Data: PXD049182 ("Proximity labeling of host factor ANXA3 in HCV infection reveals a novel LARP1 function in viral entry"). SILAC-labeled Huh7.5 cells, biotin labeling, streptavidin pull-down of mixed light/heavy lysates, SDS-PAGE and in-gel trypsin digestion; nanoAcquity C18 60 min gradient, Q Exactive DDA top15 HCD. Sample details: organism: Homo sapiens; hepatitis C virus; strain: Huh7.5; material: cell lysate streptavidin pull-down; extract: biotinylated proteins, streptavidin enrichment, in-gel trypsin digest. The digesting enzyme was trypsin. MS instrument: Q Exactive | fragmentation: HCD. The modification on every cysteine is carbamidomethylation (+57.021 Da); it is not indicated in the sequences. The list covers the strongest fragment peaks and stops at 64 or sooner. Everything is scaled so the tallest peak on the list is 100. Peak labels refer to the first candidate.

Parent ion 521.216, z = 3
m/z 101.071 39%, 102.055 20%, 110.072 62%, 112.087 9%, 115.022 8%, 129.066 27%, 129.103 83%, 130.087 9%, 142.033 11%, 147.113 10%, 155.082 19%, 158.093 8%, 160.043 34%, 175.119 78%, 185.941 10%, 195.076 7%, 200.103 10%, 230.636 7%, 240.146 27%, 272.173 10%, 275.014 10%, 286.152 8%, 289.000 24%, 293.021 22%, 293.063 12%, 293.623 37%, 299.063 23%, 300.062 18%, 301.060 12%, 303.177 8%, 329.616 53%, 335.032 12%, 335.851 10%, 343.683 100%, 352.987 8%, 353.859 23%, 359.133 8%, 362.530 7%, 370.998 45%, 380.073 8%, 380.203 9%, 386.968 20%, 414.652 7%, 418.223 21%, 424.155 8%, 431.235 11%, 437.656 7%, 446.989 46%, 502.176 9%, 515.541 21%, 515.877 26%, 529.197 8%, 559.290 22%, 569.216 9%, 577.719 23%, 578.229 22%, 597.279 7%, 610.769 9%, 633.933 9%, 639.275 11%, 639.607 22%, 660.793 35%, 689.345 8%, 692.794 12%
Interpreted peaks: 175.119 [y1], 303.177 [y2], 431.235 [y3], 559.290 [y4], 529.197 [y8^2], 577.719 [y9^2], 129.066 [b2], 200.103 [b3], 329.616 [b7^2], 437.656 [b9^2], 502.176 [b10^2], 158.093 [y1-NH3], 286.152 [y2-NH3], 569.216 [y9-NH3^2], 101.071 [a2], 515.541 [parent-NH3^3], 102.055 [Imm-E], 110.072 [Imm-H], 112.087 [Imm-R-NH3], 515.877 [parent-NH3^3 isotope]
Candidate: GAAAHPDSEEQQQR with a calcium ion in place of two protons (+37.947 Da); the site is not settled [90%]
From protein: Talin-1 (TLN1, Q9Y490)